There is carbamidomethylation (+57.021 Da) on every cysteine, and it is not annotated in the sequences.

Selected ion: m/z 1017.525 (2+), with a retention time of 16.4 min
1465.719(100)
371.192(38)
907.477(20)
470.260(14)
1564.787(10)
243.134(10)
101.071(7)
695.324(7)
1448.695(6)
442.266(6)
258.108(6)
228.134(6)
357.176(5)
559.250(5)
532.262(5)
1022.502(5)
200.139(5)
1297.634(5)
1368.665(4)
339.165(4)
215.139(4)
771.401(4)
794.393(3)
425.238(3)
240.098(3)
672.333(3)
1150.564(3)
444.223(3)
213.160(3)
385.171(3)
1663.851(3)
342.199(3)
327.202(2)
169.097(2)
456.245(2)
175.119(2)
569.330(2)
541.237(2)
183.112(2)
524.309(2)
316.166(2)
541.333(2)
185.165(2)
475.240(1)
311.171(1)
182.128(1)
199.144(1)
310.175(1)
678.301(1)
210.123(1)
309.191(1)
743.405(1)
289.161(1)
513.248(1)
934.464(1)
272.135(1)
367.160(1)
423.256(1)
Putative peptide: LEQVVPAFQDLVYGWNR
Conf.: 99%
Modifications: none
Formula: C95H140N24O26
Intensity explained: 91%
Backbone bonds with an ion: 15 of 16
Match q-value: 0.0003
Neutral mass: 2033.035 Da
Order taken from the database: L1-E2
Ion assignments:
y12	1465.719
b3	371.192
y7	907.477
b4	470.260
y13	1564.787
b2	243.134
immonium Q	101.071
y5	695.324
y12-NH3	1448.695
a4	442.266
EQ internal	258.108
QV internal	228.134
EQV internal	357.176
PAFQD internal	559.250
y4	532.262
y8	1022.502
QV-CO internal	200.139
y10	1297.634
y11	1368.665
EQV-H2O internal	339.165
a2	215.139
y6	794.393
EQ-H2O internal	240.098
PAFQDL internal	672.333
y9	1150.564
PAFQ internal	444.223
LV internal	213.160
y14	1663.851
QVV internal	327.202
PA internal	169.097
EQVV internal	456.245
y1	175.119
b5	569.330
PAF internal	316.166
a5	541.333
LV-CO internal	185.165
y3	475.240
VV internal	199.144
y5-NH3	678.301
y2	289.161
y2-NH3	272.135

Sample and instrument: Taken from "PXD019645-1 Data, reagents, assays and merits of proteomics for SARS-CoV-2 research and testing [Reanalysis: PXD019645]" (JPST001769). Cleavage enzyme: trypsin. The measurements were made on Orbitrap Fusion Lumos.